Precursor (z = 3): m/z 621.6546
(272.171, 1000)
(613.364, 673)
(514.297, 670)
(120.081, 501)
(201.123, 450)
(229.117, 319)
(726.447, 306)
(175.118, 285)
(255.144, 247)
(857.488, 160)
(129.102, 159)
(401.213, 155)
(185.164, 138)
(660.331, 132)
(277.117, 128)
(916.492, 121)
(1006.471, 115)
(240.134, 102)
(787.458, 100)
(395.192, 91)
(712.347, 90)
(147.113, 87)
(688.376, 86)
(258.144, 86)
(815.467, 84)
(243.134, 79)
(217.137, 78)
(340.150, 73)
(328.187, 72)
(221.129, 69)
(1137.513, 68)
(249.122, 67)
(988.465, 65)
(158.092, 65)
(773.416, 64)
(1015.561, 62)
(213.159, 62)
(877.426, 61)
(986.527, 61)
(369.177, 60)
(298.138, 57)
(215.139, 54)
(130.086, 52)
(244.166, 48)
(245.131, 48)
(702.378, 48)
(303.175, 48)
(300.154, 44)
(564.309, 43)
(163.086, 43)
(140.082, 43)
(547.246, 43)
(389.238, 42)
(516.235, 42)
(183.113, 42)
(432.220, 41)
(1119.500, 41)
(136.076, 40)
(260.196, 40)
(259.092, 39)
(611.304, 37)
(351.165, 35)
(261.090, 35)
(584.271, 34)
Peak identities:
- y1, 175.118
- y2, 272.171
- y3, 401.213
- y4, 514.297
- y5, 613.364
- y6, 726.447
- y7, 857.488
- y8, 986.527
- b2, 258.144
- b7, 877.426
- b8, 1006.471
- b9, 1137.513
- y1-17, 158.092
- y2-17, 255.144
- b2-18, 240.134
- b3-18, 369.177
- b5-18, 611.304
- b6-18, 712.347
- b8-18, 988.465
- b9-18, 1119.500
- int. LV-28, 185.164
- int. LV, 213.159
- int. LT, 215.139
- int. ML-28, 217.137
- int. TF-28, 221.129
- int. EL, 243.134
- int. ML, 245.131
- int. TF, 249.122
- int. EE, 259.092
- int. EM, 261.090
- int. FE, 277.117
- imm. F, 120.081
Candidate: EKEELTFEMLVLEPR (secure)
Theoretical neutral mass: 1861.9496 Da; Bonds covered: 9 of 14; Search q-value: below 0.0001; Order not shown by the fragments: E1-K2, E3-F7

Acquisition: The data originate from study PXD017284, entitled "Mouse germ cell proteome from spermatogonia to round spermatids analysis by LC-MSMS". Organism: Mus musculus. The sample: material: male germ cells; fraction: fraction 1. Proteolytic enzyme: trypsin. Fragmentation by HCD; spectra measured on Q Exactive HF.